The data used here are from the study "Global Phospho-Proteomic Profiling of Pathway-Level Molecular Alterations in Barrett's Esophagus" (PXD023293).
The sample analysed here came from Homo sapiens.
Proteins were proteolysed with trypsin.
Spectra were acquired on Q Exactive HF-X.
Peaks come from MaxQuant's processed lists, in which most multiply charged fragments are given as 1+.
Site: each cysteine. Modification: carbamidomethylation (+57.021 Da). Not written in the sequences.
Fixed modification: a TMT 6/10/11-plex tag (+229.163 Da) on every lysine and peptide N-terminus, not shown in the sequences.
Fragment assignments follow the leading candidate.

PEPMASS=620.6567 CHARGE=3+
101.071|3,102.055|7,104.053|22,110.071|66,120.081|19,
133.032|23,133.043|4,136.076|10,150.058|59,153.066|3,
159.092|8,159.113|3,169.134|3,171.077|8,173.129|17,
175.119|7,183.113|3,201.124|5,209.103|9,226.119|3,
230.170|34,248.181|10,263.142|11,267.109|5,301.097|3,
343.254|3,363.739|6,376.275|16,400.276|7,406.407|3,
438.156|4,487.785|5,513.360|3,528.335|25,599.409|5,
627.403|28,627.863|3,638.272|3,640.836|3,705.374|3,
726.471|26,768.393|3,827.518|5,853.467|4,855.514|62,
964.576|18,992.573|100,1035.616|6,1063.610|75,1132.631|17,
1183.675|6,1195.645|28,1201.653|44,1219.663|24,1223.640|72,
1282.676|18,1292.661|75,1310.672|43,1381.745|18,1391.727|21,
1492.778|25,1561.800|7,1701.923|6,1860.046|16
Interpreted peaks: 150.058 y1 +M, 263.142 y2 +L, 400.276 b2 +GL, 528.335 b3 +Q, 627.403 b4 +V, 726.471 b5 +V, 855.514 b6 +E, 992.573 b7 +H, 1063.610 b8 +A, 1223.640 b9 +C, 1310.672 b10 +S, 705.374 b11 2+ +V, 487.785 b7-H2O 2+, 1292.661 b10-H2O, 1391.727 b11-H2O, 1492.778 b12-H2O, 599.409 a4, 827.518 a6, 964.576 a7, 1035.616 a8, 1195.645 a9, 1282.676 a10, 173.129 int(VT-CO), 183.113 int(VT-H2O), 201.124 int(VT), 209.103 int(HA), 267.109 int(EH), 101.071 immonium Q, 102.055 immonium E, 104.053 immonium M, 110.071 immonium H, 133.043 immonium C(cam), 230.170 whole tag
Likeliest peptide: GLQVVEHACSVTSLM
Estimated probability: 0.99
Other candidates: n/a
Mods: only the fixed ones; Calculated mass: 1858.9484 Da; Cleavages seen: 12 of 14; Protein's organism: Homo sapiens; Specificity: one end was not made by the enzyme